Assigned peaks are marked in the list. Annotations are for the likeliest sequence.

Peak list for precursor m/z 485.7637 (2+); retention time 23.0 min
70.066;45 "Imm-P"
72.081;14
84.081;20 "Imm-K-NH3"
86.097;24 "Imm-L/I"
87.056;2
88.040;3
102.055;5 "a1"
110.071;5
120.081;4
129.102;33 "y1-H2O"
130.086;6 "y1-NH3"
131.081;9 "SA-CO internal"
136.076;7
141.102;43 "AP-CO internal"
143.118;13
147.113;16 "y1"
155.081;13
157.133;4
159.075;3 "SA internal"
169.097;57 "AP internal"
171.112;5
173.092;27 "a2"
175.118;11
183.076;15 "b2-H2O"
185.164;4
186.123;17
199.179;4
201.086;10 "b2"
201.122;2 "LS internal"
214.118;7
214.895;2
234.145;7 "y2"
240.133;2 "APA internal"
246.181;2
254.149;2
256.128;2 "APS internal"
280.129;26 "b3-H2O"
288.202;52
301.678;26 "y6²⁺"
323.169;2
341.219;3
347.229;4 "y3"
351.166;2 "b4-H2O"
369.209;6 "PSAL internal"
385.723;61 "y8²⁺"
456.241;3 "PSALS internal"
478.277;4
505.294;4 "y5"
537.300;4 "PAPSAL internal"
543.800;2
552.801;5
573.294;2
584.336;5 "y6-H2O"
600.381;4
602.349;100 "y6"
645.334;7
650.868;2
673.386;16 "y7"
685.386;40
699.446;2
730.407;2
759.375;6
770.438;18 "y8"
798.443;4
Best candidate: EAPAPSALSK
Certainty: high
Lower-ranked matches: -
Modifications: none; Formula: C42H71N11O15; Calculated monoisotopic mass: 969.5131 Da; From protein: Coatomer subunit beta (100114081, A0A7M7GBU4); Position in protein: 707-716; Measured neutral mass: 969.513 Da; Order taken from the database: E1-A2, S6-A7

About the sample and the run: Sampled organism(s): Nasonia vitripennis. Digestion: trypsin. Mass spectrometer used: Q Exactive HF.